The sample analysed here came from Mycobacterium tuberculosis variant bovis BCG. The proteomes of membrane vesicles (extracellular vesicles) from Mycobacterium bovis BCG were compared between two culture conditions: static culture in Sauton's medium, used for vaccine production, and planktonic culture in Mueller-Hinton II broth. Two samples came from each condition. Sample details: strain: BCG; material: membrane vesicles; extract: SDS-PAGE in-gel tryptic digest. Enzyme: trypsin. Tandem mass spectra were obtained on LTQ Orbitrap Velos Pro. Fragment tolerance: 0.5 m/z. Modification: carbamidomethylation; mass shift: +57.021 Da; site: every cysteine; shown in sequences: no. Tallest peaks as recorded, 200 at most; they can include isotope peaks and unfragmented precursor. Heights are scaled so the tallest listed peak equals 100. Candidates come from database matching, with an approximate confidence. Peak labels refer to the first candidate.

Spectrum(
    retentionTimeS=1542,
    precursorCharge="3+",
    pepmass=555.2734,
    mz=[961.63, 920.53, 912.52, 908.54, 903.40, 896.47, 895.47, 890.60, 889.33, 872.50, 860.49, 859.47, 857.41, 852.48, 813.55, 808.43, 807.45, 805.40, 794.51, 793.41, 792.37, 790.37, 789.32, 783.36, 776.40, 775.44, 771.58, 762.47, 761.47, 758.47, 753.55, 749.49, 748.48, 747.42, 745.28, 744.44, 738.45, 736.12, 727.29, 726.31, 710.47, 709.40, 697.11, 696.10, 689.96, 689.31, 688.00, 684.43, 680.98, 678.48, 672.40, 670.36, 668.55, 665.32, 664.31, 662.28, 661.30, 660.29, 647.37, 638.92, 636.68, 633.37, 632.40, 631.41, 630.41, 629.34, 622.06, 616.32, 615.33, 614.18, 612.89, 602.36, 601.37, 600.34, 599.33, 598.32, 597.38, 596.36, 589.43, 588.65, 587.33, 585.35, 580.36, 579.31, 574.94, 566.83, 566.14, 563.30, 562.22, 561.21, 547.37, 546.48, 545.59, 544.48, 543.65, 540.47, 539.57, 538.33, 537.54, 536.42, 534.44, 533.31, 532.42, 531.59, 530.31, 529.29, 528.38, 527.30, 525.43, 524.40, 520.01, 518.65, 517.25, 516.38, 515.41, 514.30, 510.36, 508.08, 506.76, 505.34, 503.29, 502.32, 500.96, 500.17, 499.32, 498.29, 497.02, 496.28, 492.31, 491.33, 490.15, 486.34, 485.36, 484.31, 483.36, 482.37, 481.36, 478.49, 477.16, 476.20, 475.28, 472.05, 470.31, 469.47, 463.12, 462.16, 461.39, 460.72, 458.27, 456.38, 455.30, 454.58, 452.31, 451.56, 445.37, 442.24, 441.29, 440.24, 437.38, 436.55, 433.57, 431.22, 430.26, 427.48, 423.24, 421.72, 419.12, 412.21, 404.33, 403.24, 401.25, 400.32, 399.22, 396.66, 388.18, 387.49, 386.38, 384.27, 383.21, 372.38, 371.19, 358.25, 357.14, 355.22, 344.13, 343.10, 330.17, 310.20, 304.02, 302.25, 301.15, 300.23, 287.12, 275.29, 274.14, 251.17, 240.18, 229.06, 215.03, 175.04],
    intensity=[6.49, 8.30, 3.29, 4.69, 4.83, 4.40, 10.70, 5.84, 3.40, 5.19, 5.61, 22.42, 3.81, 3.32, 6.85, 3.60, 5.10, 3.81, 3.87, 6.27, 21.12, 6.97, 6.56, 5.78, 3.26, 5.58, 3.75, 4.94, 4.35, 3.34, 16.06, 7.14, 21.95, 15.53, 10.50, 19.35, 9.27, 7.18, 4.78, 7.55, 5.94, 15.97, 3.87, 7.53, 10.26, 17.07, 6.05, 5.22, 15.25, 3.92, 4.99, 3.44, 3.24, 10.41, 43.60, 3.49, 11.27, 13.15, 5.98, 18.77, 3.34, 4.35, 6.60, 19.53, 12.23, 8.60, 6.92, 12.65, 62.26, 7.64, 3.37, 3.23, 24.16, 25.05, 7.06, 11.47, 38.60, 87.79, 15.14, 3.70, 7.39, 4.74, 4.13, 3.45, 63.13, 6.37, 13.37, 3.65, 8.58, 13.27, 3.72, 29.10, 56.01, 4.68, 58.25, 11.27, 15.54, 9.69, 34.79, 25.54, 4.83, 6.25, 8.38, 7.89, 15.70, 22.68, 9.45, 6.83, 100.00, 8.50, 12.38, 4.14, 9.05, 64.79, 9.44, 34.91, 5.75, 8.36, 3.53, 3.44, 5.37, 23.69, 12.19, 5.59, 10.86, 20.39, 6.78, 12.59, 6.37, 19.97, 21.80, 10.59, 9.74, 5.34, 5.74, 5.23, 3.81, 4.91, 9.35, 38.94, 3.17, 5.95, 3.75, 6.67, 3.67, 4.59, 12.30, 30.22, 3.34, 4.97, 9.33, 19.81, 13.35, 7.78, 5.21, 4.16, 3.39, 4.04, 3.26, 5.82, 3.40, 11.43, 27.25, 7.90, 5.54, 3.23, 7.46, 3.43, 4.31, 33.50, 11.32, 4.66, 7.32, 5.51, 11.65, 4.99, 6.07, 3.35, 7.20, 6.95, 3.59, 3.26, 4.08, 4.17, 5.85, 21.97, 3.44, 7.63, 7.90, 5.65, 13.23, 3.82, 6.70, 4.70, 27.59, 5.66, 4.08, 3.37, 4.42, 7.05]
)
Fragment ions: 525.43 y8(2+), 516.38 b5 or y8-H2O(2+), 574.94 y9(2+), 615.33 b6, 664.31 y5, 403.24 y3, 460.72 y7(2+), 274.14 y2, 792.37 y6, 631.41 b11(2+), 744.44 b7 or y12-H2O(2+), 638.92 y10(2+), 689.31 y11(2+), 753.55 y12(2+), 616.32 b6 13C, 500.96 b9(2+), 388.18 b4, 665.32 y5 13C, 920.53 y7, 287.12 b3, 793.41 y6 13C, 872.50 b8, 404.33 y3 13C
First choice: SAQTQVEQQNFEVR (0.99)
Modified residues: none
Molecular formula: C69H110N22O26
Monoisotopic mass: 1662.7962 Da
Error: +1.3 ppm
Matched intensity: 26%
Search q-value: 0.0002
From protein: Protein translocase subunit SecA 1 (secA1, P9WGP5)
Residues: 625-638
Protein's organism: Mycobacterium tuberculosis
Order not shown by the fragments: S1-A2, N10-F11, V13-R14